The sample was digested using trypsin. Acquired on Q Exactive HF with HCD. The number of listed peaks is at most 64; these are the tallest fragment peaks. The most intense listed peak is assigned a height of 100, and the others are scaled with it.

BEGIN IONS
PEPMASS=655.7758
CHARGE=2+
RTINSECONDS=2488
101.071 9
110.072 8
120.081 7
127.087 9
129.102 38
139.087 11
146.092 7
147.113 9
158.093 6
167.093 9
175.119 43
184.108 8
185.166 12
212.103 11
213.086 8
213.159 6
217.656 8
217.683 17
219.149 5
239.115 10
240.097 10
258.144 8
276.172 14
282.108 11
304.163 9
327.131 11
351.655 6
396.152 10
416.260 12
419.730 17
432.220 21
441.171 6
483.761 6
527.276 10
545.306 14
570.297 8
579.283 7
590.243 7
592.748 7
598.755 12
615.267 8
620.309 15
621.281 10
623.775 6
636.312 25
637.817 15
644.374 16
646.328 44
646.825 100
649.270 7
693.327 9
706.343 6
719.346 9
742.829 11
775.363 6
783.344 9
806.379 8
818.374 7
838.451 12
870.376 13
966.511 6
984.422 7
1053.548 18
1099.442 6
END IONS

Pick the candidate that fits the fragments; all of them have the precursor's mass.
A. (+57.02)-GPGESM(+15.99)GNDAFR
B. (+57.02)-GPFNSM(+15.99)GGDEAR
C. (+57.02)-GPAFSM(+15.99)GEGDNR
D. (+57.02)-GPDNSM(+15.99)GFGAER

(+57.02)-GPDNSM(+15.99)GFGAER, option D. b and y ions matched in the spectrum: 4 for A, 4 for B, 6 for C and 13 for D.

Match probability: 85%
Ion assignments:
* 120.081 = immonium F
* 158.093 = y1-NH3
* 175.119 = y1
* 184.108 = a2
* 212.103 = b2
* 304.163 = y2
* 327.131 = b3
* 432.220 = y4
* 441.171 = b4
* 579.283 = y5
* 590.243 = y11-NH3²⁺
* 598.755 = y11²⁺
* 623.775 = parent-CH4SO²⁺
* 636.312 = y6
* 719.346 = y7-CH4SO
* 783.344 = y7
* 806.379 = y8-CH4SO
* 870.376 = y8
* 984.422 = y9
* 1099.442 = y10